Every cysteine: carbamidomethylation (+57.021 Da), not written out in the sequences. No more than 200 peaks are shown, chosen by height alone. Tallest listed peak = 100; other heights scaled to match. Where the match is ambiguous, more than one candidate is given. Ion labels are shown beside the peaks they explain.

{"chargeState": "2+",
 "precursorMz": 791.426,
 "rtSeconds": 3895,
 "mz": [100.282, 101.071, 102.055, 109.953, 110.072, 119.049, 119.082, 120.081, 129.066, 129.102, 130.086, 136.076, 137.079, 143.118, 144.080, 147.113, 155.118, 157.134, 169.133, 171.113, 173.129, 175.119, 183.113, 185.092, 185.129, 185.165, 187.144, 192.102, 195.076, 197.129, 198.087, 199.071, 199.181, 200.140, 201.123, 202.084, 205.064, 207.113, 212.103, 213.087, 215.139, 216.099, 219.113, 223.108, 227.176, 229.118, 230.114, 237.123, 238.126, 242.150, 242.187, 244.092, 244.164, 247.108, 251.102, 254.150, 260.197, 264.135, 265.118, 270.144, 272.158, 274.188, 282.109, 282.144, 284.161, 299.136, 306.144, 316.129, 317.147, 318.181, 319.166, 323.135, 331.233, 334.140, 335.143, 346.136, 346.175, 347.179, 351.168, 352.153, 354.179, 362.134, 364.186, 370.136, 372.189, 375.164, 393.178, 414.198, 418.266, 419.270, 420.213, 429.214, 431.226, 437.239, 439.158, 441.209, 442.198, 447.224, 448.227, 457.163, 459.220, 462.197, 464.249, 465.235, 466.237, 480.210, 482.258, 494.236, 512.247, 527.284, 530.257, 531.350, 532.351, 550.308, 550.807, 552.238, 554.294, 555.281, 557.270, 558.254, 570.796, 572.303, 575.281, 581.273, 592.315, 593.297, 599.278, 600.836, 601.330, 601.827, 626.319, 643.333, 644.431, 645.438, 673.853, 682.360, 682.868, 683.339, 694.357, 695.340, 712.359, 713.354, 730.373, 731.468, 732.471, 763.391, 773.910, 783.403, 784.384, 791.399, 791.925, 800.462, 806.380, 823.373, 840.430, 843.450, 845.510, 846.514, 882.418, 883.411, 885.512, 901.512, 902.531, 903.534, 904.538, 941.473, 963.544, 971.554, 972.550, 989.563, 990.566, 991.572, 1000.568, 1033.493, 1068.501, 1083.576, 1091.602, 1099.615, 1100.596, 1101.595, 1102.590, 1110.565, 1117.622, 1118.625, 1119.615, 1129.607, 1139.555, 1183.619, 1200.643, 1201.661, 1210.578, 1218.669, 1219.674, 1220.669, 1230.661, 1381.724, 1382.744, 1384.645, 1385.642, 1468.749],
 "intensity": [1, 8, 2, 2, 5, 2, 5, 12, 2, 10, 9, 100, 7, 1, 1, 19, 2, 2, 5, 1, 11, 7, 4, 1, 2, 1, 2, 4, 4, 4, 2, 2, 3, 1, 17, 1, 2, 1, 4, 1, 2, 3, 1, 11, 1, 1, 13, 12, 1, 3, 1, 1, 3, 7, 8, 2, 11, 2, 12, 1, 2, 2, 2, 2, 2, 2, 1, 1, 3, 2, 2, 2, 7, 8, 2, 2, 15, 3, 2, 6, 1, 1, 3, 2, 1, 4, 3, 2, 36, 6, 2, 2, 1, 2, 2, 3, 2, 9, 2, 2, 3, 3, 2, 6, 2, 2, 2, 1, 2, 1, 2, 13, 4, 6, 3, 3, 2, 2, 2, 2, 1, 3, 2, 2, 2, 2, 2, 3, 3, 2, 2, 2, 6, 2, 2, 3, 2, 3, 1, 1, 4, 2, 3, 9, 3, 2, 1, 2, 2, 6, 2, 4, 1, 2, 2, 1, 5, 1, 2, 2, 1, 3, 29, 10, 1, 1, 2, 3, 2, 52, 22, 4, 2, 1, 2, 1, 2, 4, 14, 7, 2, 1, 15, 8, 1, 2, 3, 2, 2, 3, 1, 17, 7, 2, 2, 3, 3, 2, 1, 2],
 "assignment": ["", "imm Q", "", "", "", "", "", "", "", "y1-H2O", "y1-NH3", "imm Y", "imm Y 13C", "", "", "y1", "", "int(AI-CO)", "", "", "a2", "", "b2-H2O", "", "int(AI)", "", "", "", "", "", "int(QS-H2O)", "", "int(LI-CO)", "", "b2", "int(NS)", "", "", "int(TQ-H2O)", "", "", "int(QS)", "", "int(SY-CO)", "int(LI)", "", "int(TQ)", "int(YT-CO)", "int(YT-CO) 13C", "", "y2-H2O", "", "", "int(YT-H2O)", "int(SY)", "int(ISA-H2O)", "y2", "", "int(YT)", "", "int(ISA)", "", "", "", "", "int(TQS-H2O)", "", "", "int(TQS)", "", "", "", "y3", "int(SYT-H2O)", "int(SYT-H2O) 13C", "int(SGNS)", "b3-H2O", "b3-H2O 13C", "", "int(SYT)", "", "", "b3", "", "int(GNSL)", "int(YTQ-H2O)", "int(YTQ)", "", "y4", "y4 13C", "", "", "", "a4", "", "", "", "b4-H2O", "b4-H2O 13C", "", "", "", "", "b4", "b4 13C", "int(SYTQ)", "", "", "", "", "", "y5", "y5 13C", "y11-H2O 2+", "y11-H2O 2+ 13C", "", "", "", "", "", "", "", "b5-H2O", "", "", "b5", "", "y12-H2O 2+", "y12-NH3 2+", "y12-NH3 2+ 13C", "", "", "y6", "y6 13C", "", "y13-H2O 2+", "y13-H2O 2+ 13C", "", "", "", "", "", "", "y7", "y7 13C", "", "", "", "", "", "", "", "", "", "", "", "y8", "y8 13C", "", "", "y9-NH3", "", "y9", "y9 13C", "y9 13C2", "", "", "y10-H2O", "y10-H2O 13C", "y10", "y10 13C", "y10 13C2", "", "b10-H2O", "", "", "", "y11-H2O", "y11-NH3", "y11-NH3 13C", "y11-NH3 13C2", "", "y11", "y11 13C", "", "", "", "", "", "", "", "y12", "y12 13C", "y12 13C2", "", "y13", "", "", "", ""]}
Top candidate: LSYTQSGNSLISAIK
Confidence in the match: 99%
PTMs: none
Elemental formula: C69H116N18O24
Theoretical neutral mass: 1580.8410 Da
Matched intensity: 73%
Protein: Protein DOP1B (DOP1B, Q9Y3R5)
Taxon: Homo sapiens
Order taken from the database: L1-S2

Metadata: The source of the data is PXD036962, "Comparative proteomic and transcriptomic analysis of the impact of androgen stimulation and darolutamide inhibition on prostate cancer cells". Sample from Homo sapiens. Sample details: strain: VCaP; material: prostate cancer cell line. Protease used: trypsin. The fragmentation method was HCD, and the measurements were made on Q Exactive Plus.